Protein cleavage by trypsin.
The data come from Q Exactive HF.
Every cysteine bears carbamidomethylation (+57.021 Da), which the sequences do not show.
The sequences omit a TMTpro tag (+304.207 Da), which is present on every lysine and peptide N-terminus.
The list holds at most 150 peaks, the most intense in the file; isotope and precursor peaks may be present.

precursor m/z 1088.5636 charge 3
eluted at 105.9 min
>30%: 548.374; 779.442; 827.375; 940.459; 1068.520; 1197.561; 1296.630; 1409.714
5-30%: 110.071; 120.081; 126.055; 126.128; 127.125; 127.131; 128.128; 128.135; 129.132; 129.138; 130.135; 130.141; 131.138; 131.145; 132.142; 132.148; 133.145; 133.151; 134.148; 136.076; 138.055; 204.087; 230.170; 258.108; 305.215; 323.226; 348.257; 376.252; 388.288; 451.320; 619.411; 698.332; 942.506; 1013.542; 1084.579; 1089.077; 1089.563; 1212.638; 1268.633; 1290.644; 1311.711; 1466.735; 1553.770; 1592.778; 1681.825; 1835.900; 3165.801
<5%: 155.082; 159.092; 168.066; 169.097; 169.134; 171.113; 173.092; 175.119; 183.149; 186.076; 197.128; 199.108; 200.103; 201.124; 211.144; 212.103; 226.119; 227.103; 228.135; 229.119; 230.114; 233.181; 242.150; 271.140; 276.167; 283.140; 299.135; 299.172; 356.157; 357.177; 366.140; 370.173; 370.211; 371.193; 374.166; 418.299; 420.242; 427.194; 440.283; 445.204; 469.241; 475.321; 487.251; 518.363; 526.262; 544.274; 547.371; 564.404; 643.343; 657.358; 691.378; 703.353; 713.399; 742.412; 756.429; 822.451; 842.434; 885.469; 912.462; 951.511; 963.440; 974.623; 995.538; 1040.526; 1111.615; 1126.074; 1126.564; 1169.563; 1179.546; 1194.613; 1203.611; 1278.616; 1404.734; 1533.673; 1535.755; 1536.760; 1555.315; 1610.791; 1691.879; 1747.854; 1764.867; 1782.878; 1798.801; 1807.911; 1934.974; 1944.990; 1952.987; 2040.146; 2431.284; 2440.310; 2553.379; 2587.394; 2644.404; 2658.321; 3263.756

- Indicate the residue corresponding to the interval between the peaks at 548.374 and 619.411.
  The distance between the peaks is 71.037, which fits the residue mass of alanine (A), 71.037.

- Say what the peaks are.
  - reporter ion, 126.128
- reporter ion, 127.125
- reporter ion, 127.131
- reporter ion, 128.128
- reporter ion, 128.135
- reporter ion, 129.132
- reporter ion, 129.138
- reporter ion, 130.135
- reporter ion, 130.141
- reporter ion, 131.138
- reporter ion, 131.145
- reporter ion, 132.142
- reporter ion, 132.148
- reporter ion, 133.145
- reporter ion, 133.151
- reporter ion, 134.148
- imm(Y), 136.076
- internal AT-H2O, 155.082
- internal AP, 169.097
- internal IG, 171.113
- internal AT, 173.092
- internal QA, 200.103
- internal EV-CO, 201.124
- internal GAT-H2O, 212.103
- internal VQ, 228.135
- internal EV, 229.119
- internal GAT, 230.114
- internal LQ, 242.150
- internal QE, 258.108
- internal QAA, 271.140
- internal VQA, 299.172
- intact tag, 305.215
- internal QEV, 357.177
- internal VQAA, 370.211
- internal ELQ, 371.193
- b1, 420.242
- y1, 451.320
- y2, 548.374
- y3, 619.411
- b3, 698.332
- y4, 779.442
- b4, 827.375
- a5, 912.462
- b5, 940.459
- y5, 942.506
- y6, 1013.542
- a6, 1040.526
- b6, 1068.520
- y7, 1084.579
- a7, 1169.563
- b7-H2O, 1179.546
- b7, 1197.561
- y8, 1212.638
- a8, 1268.633
- b8-H2O, 1278.616
- b8, 1296.630
- y9, 1311.711
- b9, 1409.714
- b10, 1466.735
- b11-H2O, 1535.755
- b11-H2O iso1, 1536.760
- b11, 1553.770
- b12-H2O, 1592.778
- b12, 1610.791
- b13, 1681.825
- b14-H2O, 1764.867
- b14, 1782.878
- b15-H2O, 1835.900
- b16-H2O, 1934.974
- b16, 1952.987

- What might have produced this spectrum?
  DDYELQEVIGSGATAVVQAAYCAPK 0.99

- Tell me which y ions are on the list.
  y1, y2, y3, y4, y5, y6, y7, y8 and y9.

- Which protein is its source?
  Serine/threonine-protein kinase OSR1 (Oxsr1, A0A8I5ZNK2), residues 15 to 39.